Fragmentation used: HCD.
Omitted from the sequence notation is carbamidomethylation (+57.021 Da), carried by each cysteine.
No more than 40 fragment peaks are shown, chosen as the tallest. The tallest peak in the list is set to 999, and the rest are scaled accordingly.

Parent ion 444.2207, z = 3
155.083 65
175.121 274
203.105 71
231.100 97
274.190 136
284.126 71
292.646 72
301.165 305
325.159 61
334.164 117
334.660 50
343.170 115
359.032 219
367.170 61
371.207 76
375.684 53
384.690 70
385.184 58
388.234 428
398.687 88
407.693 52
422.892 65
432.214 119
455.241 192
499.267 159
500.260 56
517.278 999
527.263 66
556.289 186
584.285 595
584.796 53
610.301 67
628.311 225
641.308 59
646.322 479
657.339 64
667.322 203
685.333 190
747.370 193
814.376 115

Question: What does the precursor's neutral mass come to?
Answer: It comes to 1329.640 Da, via (m/z − 1.00728) × 3.

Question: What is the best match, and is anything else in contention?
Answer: GSRPGETEENVR (almost certain, 99%)

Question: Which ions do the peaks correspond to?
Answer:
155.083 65 internal-PG
175.121 274 y1
203.105 71 internal-ET-CO
231.100 97 internal-ET
274.190 136 y2
284.126 71 internal-PGE
292.646 72 b6++
301.165 305 b3
325.159 61 unassigned
334.164 117 b7-H2O++
334.660 50 b7-NH3++
343.170 115 b7++
359.032 219 unassigned
367.170 61 unassigned
371.207 76 y3-NH3
375.684 53 unassigned
384.690 70 unassigned
385.184 58 unassigned
388.234 428 y3
398.687 88 b8-H2O++
407.693 52 b8++
422.892 65 unassigned
432.214 119 unassigned
455.241 192 b5
499.267 159 y4-H2O
500.260 56 unassigned
517.278 999 y4
527.263 66 unassigned
556.289 186 a6
584.285 595 b6
584.796 53 y10-H2O++
610.301 67 unassigned
628.311 225 y5-H2O
641.308 59 unassigned
646.322 479 y5
657.339 64 a7
667.322 203 b7-H2O
685.333 190 b7
747.370 193 y6
814.376 115 b8

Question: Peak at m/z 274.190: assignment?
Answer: m/z 274.190 is identified as y2, representing the last 2 residues (VR), charge 1+.

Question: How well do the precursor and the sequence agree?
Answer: Referenced to the computed m/z of 444.2164, the error is +9.7 ppm.

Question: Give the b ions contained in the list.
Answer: b3, b5, b6, b7 and b8.